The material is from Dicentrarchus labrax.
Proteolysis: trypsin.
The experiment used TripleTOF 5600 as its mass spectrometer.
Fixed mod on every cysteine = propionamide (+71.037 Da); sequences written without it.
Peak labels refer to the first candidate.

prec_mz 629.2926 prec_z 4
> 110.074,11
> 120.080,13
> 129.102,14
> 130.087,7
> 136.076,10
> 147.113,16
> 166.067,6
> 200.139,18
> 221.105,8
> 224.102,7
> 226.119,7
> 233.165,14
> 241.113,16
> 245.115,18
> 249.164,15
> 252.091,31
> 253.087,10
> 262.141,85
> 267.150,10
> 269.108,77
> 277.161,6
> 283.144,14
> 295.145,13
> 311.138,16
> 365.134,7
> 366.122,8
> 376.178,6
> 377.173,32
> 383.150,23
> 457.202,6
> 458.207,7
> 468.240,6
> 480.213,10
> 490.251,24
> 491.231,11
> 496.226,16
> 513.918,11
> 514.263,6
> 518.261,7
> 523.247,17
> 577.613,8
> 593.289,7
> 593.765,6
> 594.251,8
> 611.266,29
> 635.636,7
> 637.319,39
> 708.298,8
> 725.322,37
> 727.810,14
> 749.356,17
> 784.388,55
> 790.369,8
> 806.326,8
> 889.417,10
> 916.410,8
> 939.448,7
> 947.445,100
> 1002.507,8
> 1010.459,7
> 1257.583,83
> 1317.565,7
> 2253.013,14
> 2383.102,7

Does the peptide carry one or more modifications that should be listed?
Negative.

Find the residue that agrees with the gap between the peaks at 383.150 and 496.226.
The distance between the peaks is 113.076, which fits the residue mass of leucine or isoleucine (L/I), 113.084.

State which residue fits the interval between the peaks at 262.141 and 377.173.
Taking the difference yields 115.032, in agreement with aspartate (D), residue mass 115.027.

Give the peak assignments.
947.445 (y7); 262.141 (y2); 1257.583 (prec++); 269.108 (b2); 784.388 (y6); 637.319 (y5); 377.173 (y3); 611.266 (b5); 490.251 (y4); 383.150 (b3); 245.115 (y2-NH3); 523.247 (b13+++); 749.356 (y18+++); 147.113 (y1); 241.113 (a2); 311.138 (internal-YF); 496.226 (b4); 727.810 (b12++); 129.102 (y1-H2O); 283.144 (internal-YF-CO); 2253.013 (b18); 295.145 (internal-FF); 120.080 (immonium F); 110.074 (immonium H); 136.076 (immonium Y); 267.150 (internal-FF-CO); 366.122 (b3-NH3); 2383.102 (y19); 130.087 (y1-NH3); 365.134 (b3-H2O); 1317.565 (b11); 458.207 (internal-YFF); 457.202 (internal-NIDN); 468.240 (a4)

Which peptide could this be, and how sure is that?
* MHNIDNPDKHDHIYFFLDDK | secure, 99%

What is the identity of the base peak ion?
The signal at m/z 947.445 is annotated y7: the last 7 residues (YFFLDDK), charge 1+.

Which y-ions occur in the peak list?
y1, y2, y3, y4, y5, y6, y7, y18 and y19.

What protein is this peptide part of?
Hemopexin (hpxb, A0A8C4HWD1), residues 112 to 131; it is shared, with other genes numbering 1.